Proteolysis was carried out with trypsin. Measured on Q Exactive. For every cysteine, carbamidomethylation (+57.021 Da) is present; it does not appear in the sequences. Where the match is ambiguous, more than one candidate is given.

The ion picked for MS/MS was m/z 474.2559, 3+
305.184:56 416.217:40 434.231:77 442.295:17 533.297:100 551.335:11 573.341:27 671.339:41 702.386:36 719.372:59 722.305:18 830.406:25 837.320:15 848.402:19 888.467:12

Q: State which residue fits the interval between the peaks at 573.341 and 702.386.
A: Taking the difference yields 129.045, in agreement with glutamate (E), residue mass 129.043.

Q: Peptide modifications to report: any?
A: No.

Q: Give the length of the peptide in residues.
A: 12 amino acid residues.

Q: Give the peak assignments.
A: [(305.184, "y3"), (434.231, "y4"), (533.297, "y5"), (719.372, "y6"), (848.402, "y7"), (442.295, "b4"), (573.341, "b5"), (702.386, "b6"), (888.467, "b7"), (416.217, "y4-H2O"), (830.406, "y7-H2O")]

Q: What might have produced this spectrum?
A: KVLTMEWVEGTK
Confidence: firm